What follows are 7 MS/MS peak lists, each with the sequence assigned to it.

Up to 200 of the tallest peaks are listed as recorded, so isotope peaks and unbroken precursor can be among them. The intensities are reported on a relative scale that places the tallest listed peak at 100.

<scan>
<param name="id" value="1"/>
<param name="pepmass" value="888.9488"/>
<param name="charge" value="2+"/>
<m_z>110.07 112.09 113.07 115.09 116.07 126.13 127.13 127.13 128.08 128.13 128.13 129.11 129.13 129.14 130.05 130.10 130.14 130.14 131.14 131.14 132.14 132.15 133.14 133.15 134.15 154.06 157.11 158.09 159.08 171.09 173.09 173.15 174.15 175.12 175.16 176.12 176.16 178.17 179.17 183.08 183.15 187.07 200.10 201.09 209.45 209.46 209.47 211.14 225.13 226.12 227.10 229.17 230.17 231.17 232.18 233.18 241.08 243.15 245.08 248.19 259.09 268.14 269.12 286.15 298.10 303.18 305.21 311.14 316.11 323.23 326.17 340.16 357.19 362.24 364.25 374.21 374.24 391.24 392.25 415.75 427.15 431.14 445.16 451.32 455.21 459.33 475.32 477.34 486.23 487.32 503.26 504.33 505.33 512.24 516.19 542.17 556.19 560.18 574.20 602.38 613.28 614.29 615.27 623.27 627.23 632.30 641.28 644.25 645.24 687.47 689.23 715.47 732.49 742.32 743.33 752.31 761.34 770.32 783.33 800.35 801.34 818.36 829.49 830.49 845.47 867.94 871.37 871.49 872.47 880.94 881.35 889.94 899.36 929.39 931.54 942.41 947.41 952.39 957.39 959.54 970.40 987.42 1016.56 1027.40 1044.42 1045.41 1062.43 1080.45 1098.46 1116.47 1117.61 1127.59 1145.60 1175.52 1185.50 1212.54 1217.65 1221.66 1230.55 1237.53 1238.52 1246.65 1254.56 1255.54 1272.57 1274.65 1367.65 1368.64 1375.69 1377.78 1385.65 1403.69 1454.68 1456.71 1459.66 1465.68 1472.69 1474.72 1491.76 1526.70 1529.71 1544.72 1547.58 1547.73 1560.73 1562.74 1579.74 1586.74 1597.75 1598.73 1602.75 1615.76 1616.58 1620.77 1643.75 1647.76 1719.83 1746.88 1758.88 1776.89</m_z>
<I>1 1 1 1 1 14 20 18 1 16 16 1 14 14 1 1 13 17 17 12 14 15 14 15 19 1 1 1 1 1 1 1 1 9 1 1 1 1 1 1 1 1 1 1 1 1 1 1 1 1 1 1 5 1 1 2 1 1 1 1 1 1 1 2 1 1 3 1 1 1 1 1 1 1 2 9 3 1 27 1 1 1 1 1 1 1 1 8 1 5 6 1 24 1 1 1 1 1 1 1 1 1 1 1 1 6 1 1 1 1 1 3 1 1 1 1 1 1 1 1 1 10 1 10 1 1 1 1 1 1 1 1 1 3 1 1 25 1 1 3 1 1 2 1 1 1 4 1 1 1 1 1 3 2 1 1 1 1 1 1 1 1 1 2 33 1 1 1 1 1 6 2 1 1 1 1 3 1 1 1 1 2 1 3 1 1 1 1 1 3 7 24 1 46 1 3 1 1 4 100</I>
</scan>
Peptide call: (tmtpro)-SIPLDEGEEEAQR 0.99
PTMs: a TMTpro tag on the N-terminus
Precursor mass error: -1.8 ppm
Bonds covered: 12 of 12
Measured neutral mass: 1775.883 Da
Peak identities: Imm-R-NH3 at 112.09 | reporter at 126.13 | reporter at 127.13 | reporter at 127.13 | reporter at 128.13 | reporter at 128.13 | Imm-R at 129.11 | reporter at 129.13 | reporter at 129.14 | reporter at 130.14 | reporter at 130.14 | reporter at 131.14 | reporter at 131.14 | reporter at 132.14 | reporter at 132.15 | reporter at 133.14 | reporter at 133.15 | reporter at 134.15 | y1-H2O+ at 157.11 | y1-NH3+ at 158.09 | EG-CO internal at 159.08 | EA-CO internal at 173.09 | y1+ at 175.12 | y1+ iso1 at 176.12 | EA-H2O internal at 183.08 | IP-CO internal at 183.15 | EG internal at 187.07 | AQ internal at 200.10 | EA internal at 201.09 | IP internal at 211.14 | EE-H2O internal at 241.08 | DE internal at 245.08 | EE internal at 259.09 | y2-NH3+ at 286.15 | EGE-H2O internal at 298.10 | y2+ at 303.18 | cleaved tag at 305.21 | EGE internal at 316.11 | PLD internal at 326.17 | y3-NH3+ at 357.19 | a1+ at 364.25 | y3+ at 374.21 | b1+ at 392.25 | DEGE internal at 431.14 | EGEE internal at 445.16 | PLDE internal at 455.21 | a2+ at 477.34 | y4-NH3+ at 486.23 | b2-H2O+ at 487.32 | y4+ at 503.26 | b2+ at 505.33 | PLDEG internal at 512.24 | b3+ at 602.38 | y5-H2O+ at 614.29 | y5-NH3+ at 615.27 | y5+ at 632.30 | PLDEGE internal at 641.28 | a4+ at 687.47 | b4+ at 715.47 | y6-H2O+ at 743.33 | y6+ at 761.34 | y7-H2O+ at 800.35 | y7-NH3+ at 801.34 | y7+ at 818.36 | b5+ at 830.49 | y8-H2O+ at 929.39 | a6+ at 931.54 | y8+ at 947.41 | b6+ at 959.54 | b7+ at 1016.56 | y9-H2O+ at 1044.42 | y9-NH3+ at 1045.41 | y9+ at 1062.43 | a8+ at 1117.61 | b8-H2O+ at 1127.59 | b8+ at 1145.60 | y10+ at 1175.52 | a9+ at 1246.65 | y11-H2O+ at 1254.56 | y11-NH3+ at 1255.54 | y11+ at 1272.57 | b9+ at 1274.65 | y12-H2O+ at 1367.65 | a10+ at 1375.69 | y12+ at 1385.65 | b10+ at 1403.69 | b11-H2O+ at 1456.71 | b11+ at 1474.72 | precursor+ at 1776.89

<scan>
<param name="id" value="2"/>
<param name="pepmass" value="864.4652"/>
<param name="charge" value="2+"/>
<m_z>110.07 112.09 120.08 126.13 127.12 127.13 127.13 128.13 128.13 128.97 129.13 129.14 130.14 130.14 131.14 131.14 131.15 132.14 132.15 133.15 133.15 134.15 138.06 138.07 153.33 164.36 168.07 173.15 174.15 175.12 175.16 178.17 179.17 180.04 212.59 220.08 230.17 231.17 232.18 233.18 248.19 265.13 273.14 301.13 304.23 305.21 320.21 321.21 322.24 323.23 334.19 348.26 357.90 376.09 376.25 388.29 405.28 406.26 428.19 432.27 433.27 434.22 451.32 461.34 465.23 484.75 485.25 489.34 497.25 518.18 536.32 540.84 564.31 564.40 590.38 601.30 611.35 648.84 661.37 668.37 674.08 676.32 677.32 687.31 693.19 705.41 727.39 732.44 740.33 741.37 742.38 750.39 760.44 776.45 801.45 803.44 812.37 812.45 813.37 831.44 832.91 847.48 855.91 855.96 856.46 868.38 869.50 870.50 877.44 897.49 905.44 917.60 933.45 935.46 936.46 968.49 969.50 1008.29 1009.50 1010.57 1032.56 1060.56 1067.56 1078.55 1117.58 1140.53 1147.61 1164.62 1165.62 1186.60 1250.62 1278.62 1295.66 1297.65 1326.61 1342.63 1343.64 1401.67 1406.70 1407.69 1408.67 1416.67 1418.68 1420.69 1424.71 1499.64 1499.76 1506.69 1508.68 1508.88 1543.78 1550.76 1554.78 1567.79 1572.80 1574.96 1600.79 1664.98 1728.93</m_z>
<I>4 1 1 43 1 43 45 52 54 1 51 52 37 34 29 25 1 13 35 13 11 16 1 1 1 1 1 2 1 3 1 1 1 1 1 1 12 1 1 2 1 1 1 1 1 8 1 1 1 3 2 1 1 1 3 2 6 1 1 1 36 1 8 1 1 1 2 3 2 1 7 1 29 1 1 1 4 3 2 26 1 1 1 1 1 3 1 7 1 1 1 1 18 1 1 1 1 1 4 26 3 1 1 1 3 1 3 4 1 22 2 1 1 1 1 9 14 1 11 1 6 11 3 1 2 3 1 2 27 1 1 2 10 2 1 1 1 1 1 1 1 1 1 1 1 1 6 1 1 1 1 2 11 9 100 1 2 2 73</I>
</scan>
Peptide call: (tmtpro)-QMPVHYGC(cam)K(tmtpro) 0.99
PTMs: a TMTpro tag on the N-terminus, carbamidomethylation on C8 and a TMTpro tag on K9
Precursor mass error: +0.8 ppm
Bonds covered: 8 of 8
Measured neutral mass: 1726.916 Da
Peak identities: Imm-H at 110.07 | reporter at 126.13 | reporter at 127.12 | reporter at 127.13 | reporter at 127.13 | reporter at 128.13 | reporter at 128.13 | reporter at 129.13 | reporter at 129.14 | reporter at 130.14 | reporter at 130.14 | reporter at 131.14 | reporter at 131.14 | reporter at 131.15 | reporter at 132.14 | reporter at 132.15 | reporter at 133.15 | reporter at 133.15 | reporter at 134.15 | cleaved tag at 305.21 | PVH internal at 334.19 | a1+ at 405.28 | b1+ at 433.27 | y1+ at 451.32 | MPVH internal at 465.23 | y5++ at 484.75 | PVHY internal at 497.25 | HYGC(cam) internal at 518.18 | a2+ at 536.32 | b2+ at 564.31 | y2+ at 611.35 | b3+ at 661.37 | y3+ at 668.37 | a4+ at 732.44 | b4+ at 760.44 | y4+ at 831.44 | a5+ at 869.50 | b5+ at 897.49 | y5+ at 968.49 | a6+ at 1032.56 | b6+ at 1060.56 | y6+ at 1067.56 | b7+ at 1117.58 | y7+ at 1164.62 | y8+ at 1295.66

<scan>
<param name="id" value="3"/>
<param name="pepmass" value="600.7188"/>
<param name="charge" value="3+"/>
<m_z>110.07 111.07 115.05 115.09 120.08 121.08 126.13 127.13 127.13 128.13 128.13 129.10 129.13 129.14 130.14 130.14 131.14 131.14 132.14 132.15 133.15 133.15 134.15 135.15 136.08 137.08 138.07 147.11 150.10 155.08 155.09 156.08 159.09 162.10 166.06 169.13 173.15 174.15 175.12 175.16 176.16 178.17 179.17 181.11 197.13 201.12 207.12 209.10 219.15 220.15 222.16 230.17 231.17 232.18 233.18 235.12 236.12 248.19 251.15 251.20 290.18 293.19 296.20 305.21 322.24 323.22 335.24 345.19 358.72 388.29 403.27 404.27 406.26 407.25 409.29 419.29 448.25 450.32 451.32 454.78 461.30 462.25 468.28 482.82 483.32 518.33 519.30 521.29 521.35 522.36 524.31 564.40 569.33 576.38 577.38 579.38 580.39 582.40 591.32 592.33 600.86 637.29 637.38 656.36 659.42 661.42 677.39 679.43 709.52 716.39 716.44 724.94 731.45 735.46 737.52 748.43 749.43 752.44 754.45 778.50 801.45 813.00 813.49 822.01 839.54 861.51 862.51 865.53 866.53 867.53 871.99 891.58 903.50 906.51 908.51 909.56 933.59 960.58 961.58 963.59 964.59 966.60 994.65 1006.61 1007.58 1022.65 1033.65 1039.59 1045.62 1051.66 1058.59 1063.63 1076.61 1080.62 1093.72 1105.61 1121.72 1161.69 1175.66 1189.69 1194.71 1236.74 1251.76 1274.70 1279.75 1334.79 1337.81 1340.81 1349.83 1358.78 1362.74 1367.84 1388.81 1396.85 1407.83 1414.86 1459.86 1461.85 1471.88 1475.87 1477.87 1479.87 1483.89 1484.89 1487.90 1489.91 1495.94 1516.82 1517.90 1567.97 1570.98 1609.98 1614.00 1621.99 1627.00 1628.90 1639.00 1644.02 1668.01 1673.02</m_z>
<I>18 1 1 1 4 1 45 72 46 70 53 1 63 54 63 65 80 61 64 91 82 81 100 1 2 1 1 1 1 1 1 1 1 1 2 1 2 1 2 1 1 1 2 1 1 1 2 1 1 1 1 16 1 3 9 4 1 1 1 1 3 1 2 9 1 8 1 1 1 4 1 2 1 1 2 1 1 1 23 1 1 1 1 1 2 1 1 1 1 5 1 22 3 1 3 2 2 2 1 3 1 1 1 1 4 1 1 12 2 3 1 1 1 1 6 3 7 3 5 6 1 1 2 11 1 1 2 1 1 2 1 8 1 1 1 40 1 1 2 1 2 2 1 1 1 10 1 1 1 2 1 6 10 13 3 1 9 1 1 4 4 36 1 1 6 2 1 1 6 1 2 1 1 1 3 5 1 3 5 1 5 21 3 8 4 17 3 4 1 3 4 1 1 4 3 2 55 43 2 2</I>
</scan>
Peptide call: (tmtpro)-K(tmtpro)GDIVDIK(tmtpro) 0.99
PTMs: a TMTpro tag on the N-terminus, a TMTpro tag on K1 and a TMTpro tag on K8
Precursor mass error: +0.4 ppm
Bonds covered: 7 of 7
Measured neutral mass: 1799.135 Da
Peak identities: reporter at 126.13 | reporter at 127.13 | reporter at 127.13 | reporter at 128.13 | reporter at 128.13 | reporter at 129.13 | reporter at 129.14 | reporter at 130.14 | reporter at 130.14 | reporter at 131.14 | reporter at 131.14 | reporter at 132.14 | reporter at 132.15 | reporter at 133.15 | reporter at 133.15 | reporter at 134.15 | reporter at 135.15 | cleaved tag at 305.21 | y1+ at 451.32 | y2+ at 564.40 | y3-H2O+ at 661.42 | y3+ at 679.43 | a1+ at 709.52 | b1+ at 737.52 | y4+ at 778.50 | y5+ at 891.58 | b3+ at 909.56 | a4+ at 994.65 | y6+ at 1006.61 | b4+ at 1022.65 | y7-H2O+ at 1045.62 | y7+ at 1063.63 | a5+ at 1093.72 | b5+ at 1121.72 | b6+ at 1236.74 | b7+ at 1349.83

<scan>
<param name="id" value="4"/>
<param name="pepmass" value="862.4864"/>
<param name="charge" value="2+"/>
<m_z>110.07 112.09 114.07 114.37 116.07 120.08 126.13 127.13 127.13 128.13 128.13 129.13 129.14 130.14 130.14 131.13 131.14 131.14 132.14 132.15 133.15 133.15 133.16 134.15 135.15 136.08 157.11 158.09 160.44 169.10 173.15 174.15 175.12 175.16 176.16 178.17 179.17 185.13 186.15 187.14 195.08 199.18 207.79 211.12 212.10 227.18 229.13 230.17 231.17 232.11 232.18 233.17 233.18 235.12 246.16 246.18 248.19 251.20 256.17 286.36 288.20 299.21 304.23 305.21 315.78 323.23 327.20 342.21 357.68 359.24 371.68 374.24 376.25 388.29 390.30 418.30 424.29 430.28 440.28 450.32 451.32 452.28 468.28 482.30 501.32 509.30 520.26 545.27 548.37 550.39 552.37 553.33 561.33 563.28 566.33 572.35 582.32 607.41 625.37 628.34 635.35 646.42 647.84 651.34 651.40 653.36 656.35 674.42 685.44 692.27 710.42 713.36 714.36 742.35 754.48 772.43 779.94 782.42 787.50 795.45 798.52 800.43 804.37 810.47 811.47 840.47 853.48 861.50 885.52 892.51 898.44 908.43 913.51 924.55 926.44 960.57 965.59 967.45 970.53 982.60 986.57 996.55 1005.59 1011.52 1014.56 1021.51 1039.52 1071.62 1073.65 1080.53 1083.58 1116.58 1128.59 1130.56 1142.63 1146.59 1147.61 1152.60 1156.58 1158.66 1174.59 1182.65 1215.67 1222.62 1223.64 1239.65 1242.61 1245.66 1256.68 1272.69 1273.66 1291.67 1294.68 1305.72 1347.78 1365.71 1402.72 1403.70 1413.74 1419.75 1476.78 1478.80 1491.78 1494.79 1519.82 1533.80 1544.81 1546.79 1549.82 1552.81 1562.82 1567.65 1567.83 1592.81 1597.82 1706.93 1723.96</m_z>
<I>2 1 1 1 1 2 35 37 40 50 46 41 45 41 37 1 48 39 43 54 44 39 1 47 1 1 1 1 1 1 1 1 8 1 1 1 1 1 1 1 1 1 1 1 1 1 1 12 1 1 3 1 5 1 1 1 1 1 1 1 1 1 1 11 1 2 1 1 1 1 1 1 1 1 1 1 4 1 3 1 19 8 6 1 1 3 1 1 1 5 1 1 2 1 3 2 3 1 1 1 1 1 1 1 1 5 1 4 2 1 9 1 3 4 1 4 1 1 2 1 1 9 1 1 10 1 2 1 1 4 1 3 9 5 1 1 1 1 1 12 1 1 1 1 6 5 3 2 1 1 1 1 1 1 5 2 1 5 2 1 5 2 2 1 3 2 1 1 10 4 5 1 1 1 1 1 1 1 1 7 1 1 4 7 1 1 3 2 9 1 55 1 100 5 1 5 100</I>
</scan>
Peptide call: (tmtpro)-FGGSFLTC(cam)VK(tmtpro) 0.99
PTMs: a TMTpro tag on the N-terminus, carbamidomethylation on C8 and a TMTpro tag on K10
Precursor mass error: -2.4 ppm
Bonds covered: 9 of 9
Measured neutral mass: 1722.958 Da
Peak identities: Imm-F at 120.08 | reporter at 126.13 | reporter at 127.13 | reporter at 127.13 | reporter at 128.13 | reporter at 128.13 | reporter at 129.13 | reporter at 129.14 | reporter at 130.14 | reporter at 130.14 | reporter at 131.13 | reporter at 131.14 | reporter at 131.14 | reporter at 132.14 | reporter at 132.15 | reporter at 133.15 | reporter at 133.15 | reporter at 133.16 | reporter at 134.15 | reporter at 135.15 | cleaved tag at 305.21 | a1+ at 424.29 | y1+ at 451.32 | b1+ at 452.28 | b2+ at 509.30 | y2+ at 550.39 | b3+ at 566.33 | a4+ at 625.37 | y9-NH3++ at 628.34 | b4-H2O+ at 635.35 | b4+ at 653.36 | y3+ at 710.42 | a5+ at 772.43 | b5-H2O+ at 782.42 | b5+ at 800.43 | y4+ at 811.47 | precursor-H2O++ at 853.48 | a6+ at 885.52 | b6+ at 913.51 | y5+ at 924.55 | a7+ at 986.57 | b7-H2O+ at 996.55 | b7+ at 1014.56 | y6+ at 1071.62 | a8+ at 1146.59 | b8-H2O+ at 1156.58 | y7+ at 1158.66 | b8+ at 1174.59 | y8+ at 1215.67 | a9+ at 1245.66 | y9+ at 1272.69 | b9+ at 1273.66

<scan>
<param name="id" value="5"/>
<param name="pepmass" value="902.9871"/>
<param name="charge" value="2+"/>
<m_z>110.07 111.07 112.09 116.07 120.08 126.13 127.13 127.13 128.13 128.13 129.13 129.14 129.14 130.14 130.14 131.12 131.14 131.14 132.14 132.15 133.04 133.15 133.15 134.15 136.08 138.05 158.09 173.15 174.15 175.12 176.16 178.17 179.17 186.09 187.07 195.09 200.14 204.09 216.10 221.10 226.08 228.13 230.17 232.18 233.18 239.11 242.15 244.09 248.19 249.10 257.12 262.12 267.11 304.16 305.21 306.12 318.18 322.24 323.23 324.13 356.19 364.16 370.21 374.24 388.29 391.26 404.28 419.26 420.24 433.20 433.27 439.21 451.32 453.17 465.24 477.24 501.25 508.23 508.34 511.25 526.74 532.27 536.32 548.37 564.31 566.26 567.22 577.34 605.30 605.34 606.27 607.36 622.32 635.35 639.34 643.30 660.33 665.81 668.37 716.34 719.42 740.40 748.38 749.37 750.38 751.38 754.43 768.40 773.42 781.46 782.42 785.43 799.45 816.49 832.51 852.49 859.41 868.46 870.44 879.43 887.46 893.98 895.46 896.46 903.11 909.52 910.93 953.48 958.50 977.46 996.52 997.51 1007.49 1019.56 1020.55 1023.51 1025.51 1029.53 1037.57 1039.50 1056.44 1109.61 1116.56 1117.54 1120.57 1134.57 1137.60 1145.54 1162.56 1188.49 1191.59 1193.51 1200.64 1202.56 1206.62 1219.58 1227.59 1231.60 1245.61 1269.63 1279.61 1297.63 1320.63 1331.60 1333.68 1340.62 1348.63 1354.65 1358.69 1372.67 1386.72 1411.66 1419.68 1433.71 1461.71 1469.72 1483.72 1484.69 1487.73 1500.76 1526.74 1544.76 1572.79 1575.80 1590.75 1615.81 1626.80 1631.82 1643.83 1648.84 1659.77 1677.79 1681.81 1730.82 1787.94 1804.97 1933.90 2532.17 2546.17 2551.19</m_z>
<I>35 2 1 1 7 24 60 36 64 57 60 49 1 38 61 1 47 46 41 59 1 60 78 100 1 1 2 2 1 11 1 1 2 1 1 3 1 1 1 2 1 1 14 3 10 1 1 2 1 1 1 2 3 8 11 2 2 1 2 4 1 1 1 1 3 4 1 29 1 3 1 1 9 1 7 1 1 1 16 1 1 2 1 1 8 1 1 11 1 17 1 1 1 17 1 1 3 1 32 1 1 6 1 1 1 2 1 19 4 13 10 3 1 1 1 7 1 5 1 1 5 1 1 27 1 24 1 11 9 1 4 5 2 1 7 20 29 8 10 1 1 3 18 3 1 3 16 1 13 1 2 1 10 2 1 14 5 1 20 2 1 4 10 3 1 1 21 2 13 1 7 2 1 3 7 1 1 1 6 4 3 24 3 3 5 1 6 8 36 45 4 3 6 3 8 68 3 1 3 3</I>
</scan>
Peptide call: (tmtpro)-NWYQGAIC(cam)GK(tmtpro) 0.99
PTMs: a TMTpro tag on the N-terminus, carbamidomethylation on C8 and a TMTpro tag on K10
Precursor mass error: +0.5 ppm
Bonds covered: 9 of 9
Measured neutral mass: 1803.960 Da
Peak identities: reporter at 126.13 | reporter at 127.13 | reporter at 127.13 | reporter at 128.13 | reporter at 128.13 | reporter at 129.13 | reporter at 129.14 | reporter at 129.14 | reporter at 130.14 | reporter at 130.14 | reporter at 131.14 | reporter at 131.14 | reporter at 132.14 | reporter at 132.15 | Imm-C(cam) at 133.04 | reporter at 133.15 | reporter at 133.15 | reporter at 134.15 | Imm-Y at 136.08 | GAI internal at 242.15 | QGA internal at 257.12 | cleaved tag at 305.21 | QGAI internal at 370.21 | a1+ at 391.26 | b1+ at 419.26 | y1+ at 451.32 | y2+ at 508.34 | a2+ at 577.34 | b2+ at 605.34 | y3+ at 668.37 | a3+ at 740.40 | b3-NH3+ at 751.38 | b3+ at 768.40 | y4+ at 781.46 | y5+ at 852.49 | a4+ at 868.46 | b4-NH3+ at 879.43 | precursor-H2O++ at 893.98 | b4+ at 896.46 | y6+ at 909.52 | b5+ at 953.48 | b6-NH3+ at 1007.49 | y7-NH3+ at 1020.55 | y7+ at 1037.57 | a7+ at 1109.61 | b7-NH3+ at 1120.57 | b7+ at 1137.60 | y8+ at 1200.64 | a8+ at 1269.63 | b8+ at 1297.63 | b9+ at 1354.65 | y9+ at 1386.72 | precursor+ at 1804.97

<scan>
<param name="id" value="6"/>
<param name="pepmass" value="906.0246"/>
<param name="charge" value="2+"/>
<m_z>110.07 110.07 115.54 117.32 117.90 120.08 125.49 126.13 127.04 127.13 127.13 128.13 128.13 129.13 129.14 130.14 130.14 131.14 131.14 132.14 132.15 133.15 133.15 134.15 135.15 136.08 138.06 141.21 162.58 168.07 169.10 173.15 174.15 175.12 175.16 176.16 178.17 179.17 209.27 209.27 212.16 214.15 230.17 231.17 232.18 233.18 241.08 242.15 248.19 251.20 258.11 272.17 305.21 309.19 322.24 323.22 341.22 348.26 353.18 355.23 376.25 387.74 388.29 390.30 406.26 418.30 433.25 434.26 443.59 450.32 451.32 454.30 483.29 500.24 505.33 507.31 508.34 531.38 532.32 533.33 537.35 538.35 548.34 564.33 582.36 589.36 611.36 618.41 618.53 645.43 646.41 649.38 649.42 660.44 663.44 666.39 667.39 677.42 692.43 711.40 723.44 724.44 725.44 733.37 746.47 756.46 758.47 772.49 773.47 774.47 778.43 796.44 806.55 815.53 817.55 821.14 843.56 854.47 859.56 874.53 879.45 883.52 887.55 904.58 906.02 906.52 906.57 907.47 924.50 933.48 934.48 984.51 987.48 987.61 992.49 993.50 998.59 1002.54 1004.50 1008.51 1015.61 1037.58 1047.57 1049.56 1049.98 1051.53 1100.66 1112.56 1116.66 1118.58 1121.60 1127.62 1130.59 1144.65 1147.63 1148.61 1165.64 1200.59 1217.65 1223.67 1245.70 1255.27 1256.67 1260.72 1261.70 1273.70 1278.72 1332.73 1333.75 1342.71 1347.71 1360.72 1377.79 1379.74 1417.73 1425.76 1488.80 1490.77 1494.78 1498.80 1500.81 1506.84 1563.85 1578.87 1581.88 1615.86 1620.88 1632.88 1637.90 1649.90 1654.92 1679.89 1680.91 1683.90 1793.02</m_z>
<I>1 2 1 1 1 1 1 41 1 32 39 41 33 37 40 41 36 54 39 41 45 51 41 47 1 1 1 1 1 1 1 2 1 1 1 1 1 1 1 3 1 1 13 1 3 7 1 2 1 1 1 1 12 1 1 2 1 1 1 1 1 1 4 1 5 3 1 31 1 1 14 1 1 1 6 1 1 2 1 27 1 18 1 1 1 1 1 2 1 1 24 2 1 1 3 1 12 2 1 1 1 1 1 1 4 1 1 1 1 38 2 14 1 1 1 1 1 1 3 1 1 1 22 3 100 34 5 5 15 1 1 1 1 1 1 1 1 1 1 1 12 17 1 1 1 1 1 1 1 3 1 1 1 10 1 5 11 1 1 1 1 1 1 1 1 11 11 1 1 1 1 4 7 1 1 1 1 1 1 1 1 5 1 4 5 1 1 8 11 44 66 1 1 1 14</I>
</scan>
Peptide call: (tmtpro)-EVLQLQEESK(tmtpro) 0.99
PTMs: a TMTpro tag on the N-terminus and a TMTpro tag on K10
Precursor mass error: +0.7 ppm
Bonds covered: 9 of 9
Measured neutral mass: 1810.035 Da
Peak identities: reporter at 126.13 | reporter at 127.13 | reporter at 127.13 | reporter at 128.13 | reporter at 128.13 | reporter at 129.13 | reporter at 129.14 | reporter at 130.14 | reporter at 130.14 | reporter at 131.14 | reporter at 131.14 | reporter at 132.14 | reporter at 132.15 | reporter at 133.15 | reporter at 133.15 | reporter at 134.15 | reporter at 135.15 | LQ-CO internal at 214.15 | LQ internal at 242.15 | QE internal at 258.11 | cleaved tag at 305.21 | VLQ internal at 341.22 | LQL internal at 355.23 | a1+ at 406.26 | b1+ at 434.26 | y1+ at 451.32 | VLQL internal at 454.30 | LQLQ internal at 483.29 | LQEE internal at 500.24 | a2+ at 505.33 | b2+ at 533.33 | y2+ at 538.35 | a3+ at 618.41 | b3+ at 646.41 | y3-H2O+ at 649.38 | y3+ at 667.39 | a4+ at 746.47 | b4-H2O+ at 756.46 | b4+ at 774.47 | y4-H2O+ at 778.43 | y4+ at 796.44 | a5+ at 859.56 | b5+ at 887.55 | precursor++ at 906.02 | y5+ at 924.50 | a6+ at 987.61 | b6-NH3+ at 998.59 | b6+ at 1015.61 | y6+ at 1037.58 | a7+ at 1116.66 | b7-NH3+ at 1127.62 | b7+ at 1144.65 | y7-H2O+ at 1147.63 | y7-NH3+ at 1148.61 | y7+ at 1165.64 | a8+ at 1245.70 | b8-NH3+ at 1256.67 | y8-H2O+ at 1260.72 | y8-NH3+ at 1261.70 | b8+ at 1273.70 | y8+ at 1278.72 | a9+ at 1332.73 | b9-H2O+ at 1342.71 | b9+ at 1360.72 | y9+ at 1377.79

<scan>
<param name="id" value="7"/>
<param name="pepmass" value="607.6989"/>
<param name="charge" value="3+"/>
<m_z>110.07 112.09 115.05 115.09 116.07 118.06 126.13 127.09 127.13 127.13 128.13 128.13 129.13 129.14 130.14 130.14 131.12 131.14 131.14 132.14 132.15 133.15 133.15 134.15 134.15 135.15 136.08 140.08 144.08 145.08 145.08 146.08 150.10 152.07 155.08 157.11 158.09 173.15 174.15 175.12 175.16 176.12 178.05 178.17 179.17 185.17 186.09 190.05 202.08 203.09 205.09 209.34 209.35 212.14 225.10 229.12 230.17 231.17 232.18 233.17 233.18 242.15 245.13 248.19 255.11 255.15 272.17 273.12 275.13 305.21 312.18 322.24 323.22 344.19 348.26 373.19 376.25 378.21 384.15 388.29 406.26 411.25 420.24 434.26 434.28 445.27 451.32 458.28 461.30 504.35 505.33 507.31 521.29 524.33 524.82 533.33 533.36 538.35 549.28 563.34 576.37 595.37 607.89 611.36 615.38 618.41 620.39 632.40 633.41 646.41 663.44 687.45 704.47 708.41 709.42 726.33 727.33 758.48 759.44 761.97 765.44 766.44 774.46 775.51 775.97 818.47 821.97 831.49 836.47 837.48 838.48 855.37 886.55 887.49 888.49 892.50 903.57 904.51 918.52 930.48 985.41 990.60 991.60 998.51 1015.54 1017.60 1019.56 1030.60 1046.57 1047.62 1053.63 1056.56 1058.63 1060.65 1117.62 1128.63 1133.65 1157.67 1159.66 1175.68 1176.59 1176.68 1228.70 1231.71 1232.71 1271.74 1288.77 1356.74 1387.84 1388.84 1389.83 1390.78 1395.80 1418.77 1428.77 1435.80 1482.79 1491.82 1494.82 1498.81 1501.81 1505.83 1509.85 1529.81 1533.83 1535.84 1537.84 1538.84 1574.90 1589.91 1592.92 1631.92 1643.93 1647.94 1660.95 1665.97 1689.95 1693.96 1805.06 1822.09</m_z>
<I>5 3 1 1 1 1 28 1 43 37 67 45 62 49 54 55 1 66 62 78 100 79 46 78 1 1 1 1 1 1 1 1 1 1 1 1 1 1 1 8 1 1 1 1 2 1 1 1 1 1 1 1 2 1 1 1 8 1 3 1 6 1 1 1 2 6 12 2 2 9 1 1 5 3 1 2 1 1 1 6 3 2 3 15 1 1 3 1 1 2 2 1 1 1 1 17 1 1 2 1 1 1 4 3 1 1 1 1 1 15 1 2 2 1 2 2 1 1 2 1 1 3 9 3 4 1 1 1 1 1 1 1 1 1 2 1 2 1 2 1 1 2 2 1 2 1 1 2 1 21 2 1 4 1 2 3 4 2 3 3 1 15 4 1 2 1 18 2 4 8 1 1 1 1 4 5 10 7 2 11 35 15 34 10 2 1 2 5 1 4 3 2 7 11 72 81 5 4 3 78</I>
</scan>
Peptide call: (tmtpro)-EVLQGSQAK(tmtpro)PR 0.99
PTMs: a TMTpro tag on the N-terminus and a TMTpro tag on K9
Precursor mass error: -0.9 ppm
Bonds covered: 10 of 10
Measured neutral mass: 1820.075 Da
Peak identities: Imm-R-NH3 at 112.09 | reporter at 126.13 | reporter at 127.13 | reporter at 127.13 | reporter at 128.13 | reporter at 128.13 | reporter at 129.13 | reporter at 129.14 | reporter at 130.14 | reporter at 130.14 | reporter at 131.14 | reporter at 131.14 | reporter at 132.14 | reporter at 132.15 | reporter at 133.15 | reporter at 133.15 | reporter at 134.15 | reporter at 134.15 | reporter at 135.15 | y1-H2O+ at 157.11 | y1-NH3+ at 158.09 | y1+ at 175.12 | y1+ iso1 at 176.12 | QGS-H2O internal at 255.11 | y2-NH3+ at 255.15 | y2+ at 272.17 | QGS internal at 273.12 | cleaved tag at 305.21 | a1+ at 406.26 | b1+ at 434.26 | a2+ at 505.33 | b2+ at 533.33 | a3+ at 618.41 | QAK(tmtpro) internal at 632.40 | b3+ at 646.41 | y3-NH3+ at 687.45 | y3+ at 704.47 | y4-NH3+ at 758.48 | b4+ at 774.46 | y4+ at 775.51 | b5+ at 831.49 | y5-NH3+ at 886.55 | y5+ at 903.57 | b6+ at 918.52 | y6+ at 990.60 | y7-NH3+ at 1030.60 | b7+ at 1046.57 | y7+ at 1047.62 | b8+ at 1117.62 | y8-H2O+ at 1157.67 | y8+ at 1175.68 | y9-NH3+ at 1271.74 | y9+ at 1288.77 | y10+ at 1387.84

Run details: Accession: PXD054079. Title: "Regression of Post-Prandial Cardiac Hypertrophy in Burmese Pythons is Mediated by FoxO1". organism=Python bivittatus. enzyme=trypsin. Mass spectrometer used: Q Exactive HF-X. Fragments with a clear isotope pattern were recalculated as singly charged ions.